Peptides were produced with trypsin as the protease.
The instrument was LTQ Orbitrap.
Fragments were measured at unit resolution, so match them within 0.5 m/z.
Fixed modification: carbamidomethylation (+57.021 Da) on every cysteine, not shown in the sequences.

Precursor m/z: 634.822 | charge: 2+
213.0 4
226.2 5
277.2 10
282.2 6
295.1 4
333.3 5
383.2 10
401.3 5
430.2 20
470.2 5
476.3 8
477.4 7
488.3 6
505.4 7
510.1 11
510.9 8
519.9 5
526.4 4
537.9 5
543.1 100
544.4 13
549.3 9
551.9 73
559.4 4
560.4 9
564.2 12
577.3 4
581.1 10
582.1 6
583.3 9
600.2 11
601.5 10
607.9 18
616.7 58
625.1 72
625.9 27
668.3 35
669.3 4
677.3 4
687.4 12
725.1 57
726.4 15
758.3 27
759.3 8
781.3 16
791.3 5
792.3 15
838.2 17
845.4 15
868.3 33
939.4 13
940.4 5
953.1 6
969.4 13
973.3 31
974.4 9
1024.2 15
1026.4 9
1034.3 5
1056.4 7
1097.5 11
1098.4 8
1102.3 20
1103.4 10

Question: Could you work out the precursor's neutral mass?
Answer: A neutral mass of 1267.629 Da follows from (m/z − 1.00728) × 2.

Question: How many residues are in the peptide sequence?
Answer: Residues: 12.

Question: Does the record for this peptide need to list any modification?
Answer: No, none.

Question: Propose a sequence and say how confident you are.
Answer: DPSTSLYTASVK
Estimated probability: 99%
Alternative assignments: none

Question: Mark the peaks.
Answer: 213.0 [b(2)], 333.3 [y(3)], 383.2 [b(4)-H2O], 401.3 [b(4)], 470.2 [b(5)-H2O], 505.4 [y(5)], 577.3 [y(11)²⁺], 583.3 [b(6)-H2O], 625.9 [prec-H2O²⁺], 668.3 [y(6)], 669.3 [y(6) M+1], 781.3 [y(7)], 868.3 [y(8)], 969.4 [y(9)], 1056.4 [y(10)]

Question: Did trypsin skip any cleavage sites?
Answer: No, none.

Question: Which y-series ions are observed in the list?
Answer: y3, y5, y6, y7, y8, y9, y10 and y11.

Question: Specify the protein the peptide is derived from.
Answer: Xylanase inhibitor C-terminal domain-containing protein (OsJ_04691, A3A1B7), residues 43 to 54.